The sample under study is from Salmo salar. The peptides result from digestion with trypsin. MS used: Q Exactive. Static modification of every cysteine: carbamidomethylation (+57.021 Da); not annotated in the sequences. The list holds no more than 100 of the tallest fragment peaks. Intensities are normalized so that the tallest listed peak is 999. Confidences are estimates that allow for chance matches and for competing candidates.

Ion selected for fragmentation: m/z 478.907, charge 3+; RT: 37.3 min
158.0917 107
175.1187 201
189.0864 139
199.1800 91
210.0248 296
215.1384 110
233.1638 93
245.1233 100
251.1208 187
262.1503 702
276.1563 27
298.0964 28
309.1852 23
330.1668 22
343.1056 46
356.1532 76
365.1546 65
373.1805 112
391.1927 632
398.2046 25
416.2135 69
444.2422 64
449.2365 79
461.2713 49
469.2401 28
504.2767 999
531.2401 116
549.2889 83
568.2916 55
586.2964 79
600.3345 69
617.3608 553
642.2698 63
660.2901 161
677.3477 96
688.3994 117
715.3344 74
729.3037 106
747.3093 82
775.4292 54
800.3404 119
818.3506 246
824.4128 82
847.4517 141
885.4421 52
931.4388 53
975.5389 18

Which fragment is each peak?
504.2767 -> y4, 262.1503 -> y2, 391.1927 -> y3, 617.3608 -> y5, 818.3506 -> b8, 175.1187 -> y1, 800.3404 -> b8-H2O, 688.3994 -> y6, 531.2401 -> b5, 373.1805 -> y3-H2O, 158.0917 -> y1-NH3, 729.3037 -> b7-H2O, 245.1233 -> y2-NH3, 747.3093 -> b7, 416.2135 -> b4, 600.3345 -> y5-NH3, 365.1546 -> b7-H2O 2+, 642.2698 -> b6-H2O, 775.4292 -> y7, 931.4388 -> b9, 398.2046 -> b4-H2O, 309.1852 -> y5 2+, 330.1668 -> LES internal

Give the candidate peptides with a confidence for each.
{"TGKEDESALLESR": "99%"}